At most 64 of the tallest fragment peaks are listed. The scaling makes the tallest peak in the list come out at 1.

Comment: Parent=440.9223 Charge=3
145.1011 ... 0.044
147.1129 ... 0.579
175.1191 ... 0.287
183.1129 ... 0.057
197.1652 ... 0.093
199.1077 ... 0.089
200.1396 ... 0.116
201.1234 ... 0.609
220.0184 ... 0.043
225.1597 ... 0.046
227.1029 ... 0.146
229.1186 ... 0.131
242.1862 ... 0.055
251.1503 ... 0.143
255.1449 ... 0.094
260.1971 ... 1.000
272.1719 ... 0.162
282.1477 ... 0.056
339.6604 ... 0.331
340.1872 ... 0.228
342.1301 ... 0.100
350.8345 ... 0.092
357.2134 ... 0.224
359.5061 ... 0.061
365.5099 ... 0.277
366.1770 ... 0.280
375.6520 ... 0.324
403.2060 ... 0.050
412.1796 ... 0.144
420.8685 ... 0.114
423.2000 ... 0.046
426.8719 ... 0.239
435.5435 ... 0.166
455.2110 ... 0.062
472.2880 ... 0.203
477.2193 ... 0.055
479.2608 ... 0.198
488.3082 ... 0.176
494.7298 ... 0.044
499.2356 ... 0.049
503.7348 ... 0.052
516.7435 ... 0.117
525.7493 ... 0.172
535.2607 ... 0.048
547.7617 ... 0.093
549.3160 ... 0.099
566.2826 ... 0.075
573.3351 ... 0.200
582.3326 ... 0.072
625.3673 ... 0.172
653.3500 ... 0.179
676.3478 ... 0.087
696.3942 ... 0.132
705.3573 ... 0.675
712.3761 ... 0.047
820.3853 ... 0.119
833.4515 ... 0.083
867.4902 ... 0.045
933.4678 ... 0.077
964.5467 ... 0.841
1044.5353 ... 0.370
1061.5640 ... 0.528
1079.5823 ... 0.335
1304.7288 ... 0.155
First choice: KLDPELHLDIK
How sure: very high
Mods: none
Bond coverage: 7 of 10
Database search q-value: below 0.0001
Precursor neutral mass: 1319.745 Da
Stretches of unproven order: K1-L2, E5-L6, L8-D9
Annotation:
  147.1129 y1
  260.1971 y2
  488.3082 y4
  625.3673 y5
  867.4902 y7
  964.5467 y8
  1079.5823 y9
  242.1862 b2
  357.2134 b3
  696.3942 b6
  833.4515 b7
  1061.5640 b9
  225.1597 b2-NH3
  340.1872 b3-NH3
  566.2826 b5-NH3
  1044.5353 b9-NH3
  199.1077 internal-PE-CO
  201.1234 internal-LD-CO
  227.1029 internal-PE
  229.1186 internal-LD
  251.1503 internal-LH
  342.1301 internal-DPE
  366.1770 internal-HLD
  455.2110 internal-LDPE
  479.2608 internal-LHLD
  705.3573 internal-PELHLD

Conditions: Sample organism: Mus musculus. Desthiobiotinylated in vitro transcribed RNA probes on streptavidin beads incubated with differentiated CAD or N2a cell lysate; eluates TCA-precipitated, microwave-assisted trypsin digestion; nanoAcquity UPLC with Q Exactive, HCD; MaxQuant label-free. Conditions of this sample: material: RNA pull-down eluate from differentiated neuronal cell lysate; extract: desthiobiotinylated RNA affinity purification. Protease used: trypsin. The mass spectrometer used for acquisition was Q Exactive HF. Where isotope peaks gave a fragment's charge, it was converted to its singly charged m/z.